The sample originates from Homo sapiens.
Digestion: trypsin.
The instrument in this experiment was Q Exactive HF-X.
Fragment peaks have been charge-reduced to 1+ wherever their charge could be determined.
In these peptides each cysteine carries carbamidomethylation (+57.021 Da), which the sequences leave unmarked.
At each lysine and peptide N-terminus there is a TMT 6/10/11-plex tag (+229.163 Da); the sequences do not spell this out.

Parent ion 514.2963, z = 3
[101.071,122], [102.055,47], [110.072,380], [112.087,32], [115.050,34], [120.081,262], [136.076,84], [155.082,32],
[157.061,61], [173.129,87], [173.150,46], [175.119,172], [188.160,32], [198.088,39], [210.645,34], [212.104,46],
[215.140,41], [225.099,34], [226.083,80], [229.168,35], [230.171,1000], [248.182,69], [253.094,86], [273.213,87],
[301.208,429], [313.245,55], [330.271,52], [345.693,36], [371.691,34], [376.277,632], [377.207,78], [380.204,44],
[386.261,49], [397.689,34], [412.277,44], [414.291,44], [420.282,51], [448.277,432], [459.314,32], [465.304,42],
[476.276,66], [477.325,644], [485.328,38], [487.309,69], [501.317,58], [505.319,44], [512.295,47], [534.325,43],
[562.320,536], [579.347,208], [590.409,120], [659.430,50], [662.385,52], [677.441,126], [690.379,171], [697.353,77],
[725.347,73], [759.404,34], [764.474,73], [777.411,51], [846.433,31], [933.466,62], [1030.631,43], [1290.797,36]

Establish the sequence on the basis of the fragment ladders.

A neutral mass of 1539.867 Da follows from the precursor at m/z 514.2963 with charge 3+.

Series: y; read from: C-terminus; start: water plus a proton (19.018):
y1 376.277: +357.259 = K(+229.16)
y2 477.325: +101.048 = T
y3 590.409: +113.084 = L/I
y4 677.441: +87.032 = S
y5 764.474: +87.033 = S
From the final y ion to the whole peptide (MH+): 776.40 = a gap, not read here

b ladder (N-terminus first), start = proton (1.007):
b1 301.208: +300.201 = A with the terminal +229.16
b2 448.277: +147.069 = F
b3 562.320: +114.043 = N
b4 690.379: +128.059 = Q
b5 777.411: +87.032 = S

Sequence matched: AFNQSSSLTK (theoretical mass 1539.866 Da). The masses do not tell L from I, so that choice is not read from the ladders.

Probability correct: 99%
Assigned peaks:
- y_1 +K, 376.277
- y_2 +T, 477.325
- y_3 +L, 590.409
- y_4 +S, 677.441
- y_5 +S, 764.474
- b_1 +A, 301.208
- b_2 +F, 448.277
- b_3 +N, 562.320
- b_4 +Q, 690.379
- b_5 +S, 777.411
- y_2-H2O, 459.314
- y_4-H2O, 659.430
- b_5-H2O, 759.404
- b_6-H2O, 846.433
- b_7-H2O, 933.466
- a_1, 273.213
- a_2, 420.282
- a_3, 534.325
- a_4, 662.385
- LT internal, 215.140
- immonium Q, 101.071
- immonium F, 120.081
- whole tag, 230.171